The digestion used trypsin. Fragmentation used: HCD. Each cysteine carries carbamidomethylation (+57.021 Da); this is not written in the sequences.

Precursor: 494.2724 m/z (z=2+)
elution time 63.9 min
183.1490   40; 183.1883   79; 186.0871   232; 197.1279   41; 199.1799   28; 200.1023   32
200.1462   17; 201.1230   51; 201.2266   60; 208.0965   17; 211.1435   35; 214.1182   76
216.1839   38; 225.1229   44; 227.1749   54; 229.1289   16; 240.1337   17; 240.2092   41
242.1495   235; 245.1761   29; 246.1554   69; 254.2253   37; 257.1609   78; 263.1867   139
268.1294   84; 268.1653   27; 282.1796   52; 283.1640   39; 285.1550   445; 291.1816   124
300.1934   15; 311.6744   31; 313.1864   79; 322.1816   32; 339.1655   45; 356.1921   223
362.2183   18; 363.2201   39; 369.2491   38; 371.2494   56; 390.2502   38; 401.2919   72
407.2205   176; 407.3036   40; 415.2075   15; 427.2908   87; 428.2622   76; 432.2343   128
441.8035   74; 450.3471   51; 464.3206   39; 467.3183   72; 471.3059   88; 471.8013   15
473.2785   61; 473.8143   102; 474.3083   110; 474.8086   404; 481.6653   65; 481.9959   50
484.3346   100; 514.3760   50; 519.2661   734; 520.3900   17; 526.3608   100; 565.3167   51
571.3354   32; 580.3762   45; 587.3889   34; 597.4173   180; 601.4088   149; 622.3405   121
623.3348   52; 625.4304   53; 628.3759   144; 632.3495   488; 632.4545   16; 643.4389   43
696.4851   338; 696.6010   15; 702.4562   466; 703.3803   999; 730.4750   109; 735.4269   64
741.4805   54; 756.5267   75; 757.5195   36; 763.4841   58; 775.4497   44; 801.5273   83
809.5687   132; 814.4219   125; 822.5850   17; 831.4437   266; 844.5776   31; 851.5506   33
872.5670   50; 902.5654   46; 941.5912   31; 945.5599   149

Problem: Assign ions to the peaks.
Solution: [(246.1554, "y2"), (432.2343, "y3"), (519.2661, "y4"), (632.3495, "y5"), (703.3803, "y6"), (831.4437, "y7"), (285.1550, "b2"), (356.1921, "b3"), (229.1289, "y2-NH3"), (415.2075, "y3-NH3"), (814.4219, "y7-NH3"), (407.2205, "y7-H2O++"), (268.1294, "b2-NH3"), (339.1655, "b3-NH3"), (257.1609, "a2"), (313.1864, "QAI internal")]

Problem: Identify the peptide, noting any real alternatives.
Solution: [Carbamyl]-LQAISWAR (prob. 99%)

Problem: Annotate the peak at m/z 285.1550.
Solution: The ion b2 gives the peak at m/z 285.1550; it corresponds to the first 2 residues (LQ), charge 1+.